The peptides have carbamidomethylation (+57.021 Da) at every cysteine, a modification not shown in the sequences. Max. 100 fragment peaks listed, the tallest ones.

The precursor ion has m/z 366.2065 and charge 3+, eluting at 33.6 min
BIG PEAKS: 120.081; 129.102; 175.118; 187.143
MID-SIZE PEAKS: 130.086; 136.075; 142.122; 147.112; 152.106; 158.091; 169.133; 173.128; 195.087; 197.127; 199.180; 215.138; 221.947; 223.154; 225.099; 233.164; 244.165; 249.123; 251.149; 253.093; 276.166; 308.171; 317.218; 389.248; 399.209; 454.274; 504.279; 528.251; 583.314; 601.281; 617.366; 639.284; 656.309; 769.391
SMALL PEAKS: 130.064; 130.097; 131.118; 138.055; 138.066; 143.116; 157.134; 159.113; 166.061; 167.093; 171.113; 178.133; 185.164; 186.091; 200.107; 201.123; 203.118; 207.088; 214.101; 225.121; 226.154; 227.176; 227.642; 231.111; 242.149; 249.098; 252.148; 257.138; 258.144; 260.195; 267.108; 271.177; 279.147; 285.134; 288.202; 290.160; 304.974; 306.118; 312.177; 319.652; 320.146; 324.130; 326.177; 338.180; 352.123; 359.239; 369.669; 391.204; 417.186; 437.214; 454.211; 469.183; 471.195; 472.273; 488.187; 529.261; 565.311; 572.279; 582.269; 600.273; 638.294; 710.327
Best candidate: LTLLQESHR (99%)
Modifications: none; Precursor mass error: -5.4 ppm; Intensity explained: 27%; Bonds covered: 7 of 8; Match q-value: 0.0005; Protein: Intron Large complex component GCFC2 (Gcfc2, Q8BKT3); Species: Mus musculus
Peak annotations: 158.09 (y1-NH3+), 175.12 (y1+), 187.14 (a2+), 197.13 (b2-H2O+), 200.11 (y3++), 215.14 (b2+), 257.14 (y6+++), 312.18 (y2+), 319.65 (y5-H2O++), 320.15 (y5-NH3++), 399.21 (y3+), 528.25 (y4+), 638.29 (y5-H2O+), 639.28 (y5-NH3+), 656.31 (y5+), 769.39 (y6+)

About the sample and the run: Organism of origin: Mus musculus. Sample details: material: male germ cells; fraction: fraction 3. Proteins were cut into peptides with trypsin. Peptides were fragmented with HCD and the spectra were recorded on Q Exactive HF.